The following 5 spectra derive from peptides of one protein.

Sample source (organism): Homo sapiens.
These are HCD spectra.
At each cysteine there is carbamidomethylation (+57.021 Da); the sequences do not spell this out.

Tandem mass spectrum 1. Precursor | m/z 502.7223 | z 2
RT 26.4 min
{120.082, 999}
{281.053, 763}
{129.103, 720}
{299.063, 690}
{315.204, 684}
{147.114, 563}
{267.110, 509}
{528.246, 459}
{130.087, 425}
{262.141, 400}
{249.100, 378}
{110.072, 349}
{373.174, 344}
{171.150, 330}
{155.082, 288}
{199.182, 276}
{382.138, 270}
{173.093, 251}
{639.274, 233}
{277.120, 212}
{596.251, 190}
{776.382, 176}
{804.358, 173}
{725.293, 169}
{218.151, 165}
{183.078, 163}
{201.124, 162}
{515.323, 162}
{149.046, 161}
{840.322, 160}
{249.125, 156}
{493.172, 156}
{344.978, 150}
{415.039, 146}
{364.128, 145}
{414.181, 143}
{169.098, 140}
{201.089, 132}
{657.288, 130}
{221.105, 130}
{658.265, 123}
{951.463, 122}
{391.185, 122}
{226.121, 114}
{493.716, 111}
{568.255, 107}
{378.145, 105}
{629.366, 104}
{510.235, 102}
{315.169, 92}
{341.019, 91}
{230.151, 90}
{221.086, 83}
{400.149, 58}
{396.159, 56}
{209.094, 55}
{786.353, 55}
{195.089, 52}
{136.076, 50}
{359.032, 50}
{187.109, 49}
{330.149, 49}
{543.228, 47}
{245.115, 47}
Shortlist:
* EAFEHEN(deam)K, 99%
Peak assignments:
m/z 110.07: immonium H
m/z 120.08: immonium F
m/z 129.10: y1-H2O
m/z 130.09: y1-NH3
m/z 147.11: y1
m/z 173.09: a2
m/z 183.08: b2-H2O
m/z 201.09: b2
m/z 245.12: y2-NH3
m/z 262.14: y2
m/z 330.15: b3-H2O
m/z 364.13: int HEN(deam)-H2O
m/z 373.17: y3-H2O
m/z 382.14: int HEN(deam)
m/z 391.19: y3
m/z 414.18: int FEH
m/z 493.72: prec-H2O^2
m/z 510.24: y4-H2O
m/z 528.25: y4
m/z 543.23: int FEHE
m/z 596.25: b5-H2O
m/z 639.27: y5-H2O
m/z 657.29: y5
m/z 725.29: b6-H2O
m/z 786.35: y6-H2O
m/z 804.36: y6
m/z 840.32: b7-H2O

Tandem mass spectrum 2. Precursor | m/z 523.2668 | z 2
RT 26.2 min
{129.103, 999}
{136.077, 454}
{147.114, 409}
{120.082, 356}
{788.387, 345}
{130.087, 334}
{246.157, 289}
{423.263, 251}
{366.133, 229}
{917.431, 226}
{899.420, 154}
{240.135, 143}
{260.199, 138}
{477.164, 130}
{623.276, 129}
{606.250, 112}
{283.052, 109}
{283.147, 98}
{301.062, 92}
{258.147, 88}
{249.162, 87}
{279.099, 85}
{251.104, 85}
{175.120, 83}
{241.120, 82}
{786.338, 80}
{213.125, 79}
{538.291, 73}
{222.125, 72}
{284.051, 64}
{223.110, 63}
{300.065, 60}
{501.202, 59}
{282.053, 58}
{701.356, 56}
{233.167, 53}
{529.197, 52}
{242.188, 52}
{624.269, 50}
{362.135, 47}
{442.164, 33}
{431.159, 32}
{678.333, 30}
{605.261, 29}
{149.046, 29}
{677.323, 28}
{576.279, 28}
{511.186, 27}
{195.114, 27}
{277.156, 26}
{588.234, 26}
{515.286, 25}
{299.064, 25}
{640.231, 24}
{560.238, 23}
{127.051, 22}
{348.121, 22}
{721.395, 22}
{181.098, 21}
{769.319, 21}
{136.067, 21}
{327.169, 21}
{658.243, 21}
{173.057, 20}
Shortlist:
* KESYDYLK, 99%
Peak assignments:
m/z 129.10: y1-H2O
m/z 130.09: y1-NH3
m/z 136.08: immonium Y
m/z 147.11: y1
m/z 223.11: int SY-CO
m/z 240.14: b2-H2O
m/z 241.12: b2-NH3
m/z 242.19: y2-H2O
m/z 249.16: int YL-CO
m/z 251.10: int SY
m/z 258.15: b2
m/z 260.20: y2
m/z 277.16: int YL
m/z 279.10: int YD
m/z 327.17: b3-H2O
m/z 348.12: int SYD-H2O
m/z 366.13: int SYD
m/z 423.26: y3
m/z 442.16: int YDY
m/z 529.20: int SYDY
m/z 538.29: y4
m/z 605.26: b5-H2O
m/z 606.25: b5-NH3
m/z 623.28: b5
m/z 701.36: y5
m/z 786.34: b6
m/z 788.39: y6
m/z 899.42: b7
m/z 917.43: y7

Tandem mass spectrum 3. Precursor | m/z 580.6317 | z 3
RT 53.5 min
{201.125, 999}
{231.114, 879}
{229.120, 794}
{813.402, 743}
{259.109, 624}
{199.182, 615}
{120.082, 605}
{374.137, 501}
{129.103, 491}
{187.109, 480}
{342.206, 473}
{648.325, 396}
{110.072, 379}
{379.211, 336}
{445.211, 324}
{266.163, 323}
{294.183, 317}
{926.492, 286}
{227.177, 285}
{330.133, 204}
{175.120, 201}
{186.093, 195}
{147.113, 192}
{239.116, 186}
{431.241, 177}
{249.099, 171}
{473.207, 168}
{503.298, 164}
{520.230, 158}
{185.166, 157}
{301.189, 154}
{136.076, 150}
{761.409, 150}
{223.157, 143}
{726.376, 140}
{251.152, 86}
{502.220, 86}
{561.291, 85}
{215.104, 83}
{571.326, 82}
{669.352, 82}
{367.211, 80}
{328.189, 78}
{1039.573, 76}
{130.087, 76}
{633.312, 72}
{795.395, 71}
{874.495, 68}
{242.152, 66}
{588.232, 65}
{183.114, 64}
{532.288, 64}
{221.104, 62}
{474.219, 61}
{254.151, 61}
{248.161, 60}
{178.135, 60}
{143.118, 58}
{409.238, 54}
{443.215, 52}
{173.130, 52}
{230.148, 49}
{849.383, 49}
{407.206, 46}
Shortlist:
* (pyro)-QFDVDILISGHTHKF, 99%
Peak assignments:
m/z 110.07: immonium H
m/z 120.08: immonium F
m/z 231.11: a2
m/z 259.11: b2
m/z 294.18: y2
m/z 328.19: int VDI
m/z 330.13: int DVD
m/z 342.21: int DIL
m/z 367.21: int THK
m/z 374.14: b3
m/z 407.21: y7^2
m/z 431.24: y3
m/z 443.22: int DVDI
m/z 445.21: a4
m/z 473.21: b4
m/z 532.29: y4
m/z 588.23: b5
m/z 669.35: y5
m/z 726.38: y6
m/z 795.40: y7-H2O
m/z 813.40: y7
m/z 926.49: y8
m/z 1039.57: y9

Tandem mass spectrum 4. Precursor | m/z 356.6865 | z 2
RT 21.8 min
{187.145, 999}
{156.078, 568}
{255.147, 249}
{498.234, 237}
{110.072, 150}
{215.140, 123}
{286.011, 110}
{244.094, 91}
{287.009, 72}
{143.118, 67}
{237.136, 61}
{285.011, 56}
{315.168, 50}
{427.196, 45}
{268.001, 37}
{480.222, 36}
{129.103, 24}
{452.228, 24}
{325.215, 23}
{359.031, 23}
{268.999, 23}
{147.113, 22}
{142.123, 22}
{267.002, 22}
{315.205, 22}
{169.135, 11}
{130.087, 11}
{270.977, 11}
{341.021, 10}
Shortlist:
* TLAGDVH, 95%
Peak assignments:
m/z 110.07: immonium H
m/z 156.08: y1
m/z 187.15: a2
m/z 215.14: b2
m/z 237.14: y2-H2O
m/z 244.09: int AGD
m/z 255.15: y2
m/z 427.20: y4
m/z 480.22: y5-H2O
m/z 498.23: y5

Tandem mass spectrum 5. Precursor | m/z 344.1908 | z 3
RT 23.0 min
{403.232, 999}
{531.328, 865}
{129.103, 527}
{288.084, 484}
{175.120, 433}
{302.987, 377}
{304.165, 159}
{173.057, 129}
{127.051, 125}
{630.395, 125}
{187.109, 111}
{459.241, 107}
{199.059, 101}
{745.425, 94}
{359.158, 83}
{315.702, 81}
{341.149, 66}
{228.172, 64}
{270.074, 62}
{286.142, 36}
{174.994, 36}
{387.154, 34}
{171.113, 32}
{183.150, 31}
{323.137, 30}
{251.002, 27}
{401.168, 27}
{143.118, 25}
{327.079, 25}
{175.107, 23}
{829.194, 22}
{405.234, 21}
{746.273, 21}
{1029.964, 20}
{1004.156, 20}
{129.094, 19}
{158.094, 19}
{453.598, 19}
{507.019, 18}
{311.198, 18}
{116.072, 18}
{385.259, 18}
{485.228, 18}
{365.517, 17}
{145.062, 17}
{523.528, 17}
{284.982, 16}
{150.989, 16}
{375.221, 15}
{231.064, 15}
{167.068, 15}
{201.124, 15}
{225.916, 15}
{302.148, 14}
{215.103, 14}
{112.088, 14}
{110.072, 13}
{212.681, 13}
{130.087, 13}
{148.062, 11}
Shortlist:
* IGDDVKVER, 99%
Peak assignments:
m/z 112.09: immonium R-NH3
m/z 143.12: a2
m/z 145.06: int GD-CO
m/z 158.09: y1-NH3
m/z 171.11: b2
m/z 173.06: int GD
m/z 175.12: y1
m/z 187.11: int DV-CO
m/z 215.10: int DV
m/z 228.17: int VK
m/z 231.06: int DD
m/z 286.14: b3
m/z 288.08: int GDD
m/z 304.17: y2
m/z 315.70: y5^2
m/z 387.15: int GDDV
m/z 401.17: b4
m/z 403.23: y3
m/z 459.24: y8^2
m/z 531.33: y4
m/z 630.40: y5
m/z 745.43: y6

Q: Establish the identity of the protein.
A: Vacuolar protein sorting-associated protein 29 (VPS29, Q9UBQ0).

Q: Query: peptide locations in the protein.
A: KESYDYLK (43-50), TLAGDVH (51-57), QFDVDILISGHTHKF (105-119), EAFEHENK (120-127), IGDDVKVER (168-176).

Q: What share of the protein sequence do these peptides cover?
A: Residue count: 47 covered of 182 total (26%).